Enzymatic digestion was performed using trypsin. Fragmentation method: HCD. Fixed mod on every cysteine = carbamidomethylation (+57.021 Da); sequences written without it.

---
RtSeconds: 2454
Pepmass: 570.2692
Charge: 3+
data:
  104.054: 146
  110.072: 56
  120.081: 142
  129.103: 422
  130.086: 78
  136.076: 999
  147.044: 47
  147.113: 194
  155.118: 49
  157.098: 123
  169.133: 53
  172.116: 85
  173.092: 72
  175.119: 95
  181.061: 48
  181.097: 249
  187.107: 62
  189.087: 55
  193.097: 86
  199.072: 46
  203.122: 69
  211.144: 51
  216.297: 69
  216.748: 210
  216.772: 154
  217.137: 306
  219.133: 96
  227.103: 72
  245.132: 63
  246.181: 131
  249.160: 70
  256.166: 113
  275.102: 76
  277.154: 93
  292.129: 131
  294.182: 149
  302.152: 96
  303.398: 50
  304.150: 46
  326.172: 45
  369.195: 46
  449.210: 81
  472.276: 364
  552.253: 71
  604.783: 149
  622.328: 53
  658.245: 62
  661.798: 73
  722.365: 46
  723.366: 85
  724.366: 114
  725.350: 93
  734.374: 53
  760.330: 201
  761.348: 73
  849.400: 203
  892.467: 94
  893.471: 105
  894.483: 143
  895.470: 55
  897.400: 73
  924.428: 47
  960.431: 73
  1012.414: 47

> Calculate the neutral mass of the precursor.
1707.786 Da, from (m/z − 1.00728) × 3.

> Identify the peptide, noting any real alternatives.
GVVMNPVDHPMGGGEGR - 0.99

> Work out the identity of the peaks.
imm M: 104.054
imm H: 110.072
a2: 129.103
b2: 157.098
y1: 175.119
y3^2+: 181.097
b3: 256.166
b4-H2O: 369.195
y9^2+: 449.210
y12^2+: 604.783
y13^2+: 661.798
y8: 760.330
y9: 897.400
y10: 1012.414

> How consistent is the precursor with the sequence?
The m/z should be 570.2680 in theory, so the error is +2.1 ppm.

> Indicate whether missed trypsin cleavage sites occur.
Missed cleavages: none.

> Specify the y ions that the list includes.
y1, y3, y8, y9, y10, y12 and y13.